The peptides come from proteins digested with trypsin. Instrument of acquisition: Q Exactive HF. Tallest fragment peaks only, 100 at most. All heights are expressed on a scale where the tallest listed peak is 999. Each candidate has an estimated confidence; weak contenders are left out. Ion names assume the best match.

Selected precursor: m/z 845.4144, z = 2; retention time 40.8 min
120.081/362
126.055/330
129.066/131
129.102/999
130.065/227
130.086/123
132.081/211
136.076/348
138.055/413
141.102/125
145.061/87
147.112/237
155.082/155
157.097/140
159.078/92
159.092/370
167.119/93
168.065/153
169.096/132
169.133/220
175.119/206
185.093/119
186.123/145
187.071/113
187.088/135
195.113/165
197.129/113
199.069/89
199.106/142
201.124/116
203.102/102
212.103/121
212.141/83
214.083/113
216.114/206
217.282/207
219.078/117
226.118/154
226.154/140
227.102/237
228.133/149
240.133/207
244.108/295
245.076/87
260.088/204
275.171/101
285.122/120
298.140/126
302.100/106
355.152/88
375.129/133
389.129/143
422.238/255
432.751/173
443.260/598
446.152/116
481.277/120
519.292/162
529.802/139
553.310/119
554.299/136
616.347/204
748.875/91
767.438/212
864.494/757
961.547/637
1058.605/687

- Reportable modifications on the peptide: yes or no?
  Nope.

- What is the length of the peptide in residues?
  It contains 16 residues.

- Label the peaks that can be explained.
  y1 +K 147.112
y2 +Q 275.171
y4 +PA 443.260
y7 +PVQ 767.438
y8 +P 864.494
y8++ 432.751
y9 +P 961.547
y9++ 481.277
y10 +P 1058.605
y10++ 529.802
b2 +GW 244.108
y1-H2O 129.102
y1-NH3 130.086
y5-NH3 554.299
a2 216.114
int. SGD 260.088
int. GDE 302.100
int. SGDE 389.129
int. PPVQ 422.238
int. PPPVQ 519.292
int. PPPPVQ 616.347
imm W 159.092

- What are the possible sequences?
  GWSGDEPPPPVQPAQK
Conf.: 99%
Could also be: none found

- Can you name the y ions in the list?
  y1, y2, y4, y7, y8, y9 and y10.

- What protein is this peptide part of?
  glycerol kinase (ALT_0621, A0AAN4T6K5, Aspergillus lentulus), residues 505 to 520.

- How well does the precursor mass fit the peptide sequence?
  The m/z should be 845.4152 in theory, so the error is -0.9 ppm.